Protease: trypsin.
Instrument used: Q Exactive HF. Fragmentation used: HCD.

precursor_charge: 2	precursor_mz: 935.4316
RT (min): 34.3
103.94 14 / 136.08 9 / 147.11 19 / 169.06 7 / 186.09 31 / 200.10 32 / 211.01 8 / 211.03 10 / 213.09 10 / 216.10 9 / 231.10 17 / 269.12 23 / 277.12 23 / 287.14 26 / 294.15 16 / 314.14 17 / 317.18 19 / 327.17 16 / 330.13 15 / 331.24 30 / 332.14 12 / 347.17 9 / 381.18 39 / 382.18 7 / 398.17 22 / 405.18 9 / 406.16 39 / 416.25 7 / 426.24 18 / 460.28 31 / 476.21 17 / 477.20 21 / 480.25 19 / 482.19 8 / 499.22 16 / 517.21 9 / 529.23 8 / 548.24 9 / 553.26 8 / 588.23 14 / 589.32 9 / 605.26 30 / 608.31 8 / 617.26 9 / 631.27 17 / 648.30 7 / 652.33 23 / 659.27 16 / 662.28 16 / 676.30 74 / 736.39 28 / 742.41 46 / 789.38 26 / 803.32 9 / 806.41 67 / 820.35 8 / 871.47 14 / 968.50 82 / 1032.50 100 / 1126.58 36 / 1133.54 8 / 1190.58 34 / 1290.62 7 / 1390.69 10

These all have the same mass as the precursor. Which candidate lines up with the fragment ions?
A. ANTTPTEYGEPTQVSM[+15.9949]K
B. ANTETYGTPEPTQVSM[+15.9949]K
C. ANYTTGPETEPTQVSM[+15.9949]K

The answer is B.

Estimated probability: 99%
Labelled peaks: 136.08 -> immonium Y | 147.11 -> y1+ | 169.06 -> b2-NH3+ | 186.09 -> b2+ | 269.12 -> b3-H2O+ | 277.12 -> y2-NH3+ | 287.14 -> b3+ | 294.15 -> y2+ | 314.14 -> int. TET-H2O | 317.18 -> y3-CH4SO+ | 327.17 -> int. PTQ | 332.14 -> int. TET | 381.18 -> y3+ | 398.17 -> b4-H2O+ | 426.24 -> int. PTQV | 480.25 -> y4+ | 499.22 -> b5-H2O+ | 553.26 -> int. PEPTQ | 608.31 -> y5+ | 652.33 -> int. PEPTQV | 662.28 -> b6-H2O+ | 742.41 -> y7-CH4SO+ | 789.38 -> y7-NH3+ | 806.41 -> y7+ | 820.35 -> b8-H2O+ | 968.50 -> y9-CH4SO+ | 1032.50 -> y9+ | 1126.58 -> y11-CH4SO+ | 1133.54 -> y10+ | 1190.58 -> y11+ | 1390.69 -> y13-CH4SO+